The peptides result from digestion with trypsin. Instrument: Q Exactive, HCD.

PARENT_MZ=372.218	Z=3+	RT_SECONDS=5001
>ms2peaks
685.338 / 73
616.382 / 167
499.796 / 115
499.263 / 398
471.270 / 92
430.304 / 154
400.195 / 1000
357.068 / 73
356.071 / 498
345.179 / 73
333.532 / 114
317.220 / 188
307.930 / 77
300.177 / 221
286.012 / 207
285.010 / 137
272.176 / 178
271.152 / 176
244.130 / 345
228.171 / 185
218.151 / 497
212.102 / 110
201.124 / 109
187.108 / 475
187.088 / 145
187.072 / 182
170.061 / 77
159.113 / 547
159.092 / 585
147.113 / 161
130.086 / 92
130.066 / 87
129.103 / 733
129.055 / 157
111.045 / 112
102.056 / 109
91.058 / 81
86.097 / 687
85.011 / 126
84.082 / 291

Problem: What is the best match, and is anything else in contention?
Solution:
1) RNEVWLVKA, confident, 99%

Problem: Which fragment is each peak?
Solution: 218.151 y2, 317.220 y3, 159.113 y3++, 430.304 y4, 616.382 y5, 271.152 b2, 400.195 b3, 499.263 b4, 685.338 b5, 201.124 y2-NH3, 471.270 a4, 228.171 int VK, 84.082 immonium K-NH3, 86.097 immonium L/I, 102.056 immonium E, 159.092 immonium W

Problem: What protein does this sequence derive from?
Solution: Heme-binding protein 1 (Hebp1, Q9R257), residues 182 to 190.

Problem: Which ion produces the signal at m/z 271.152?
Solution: m/z 271.152: b2, the first 2 residues (RN), charge 1+.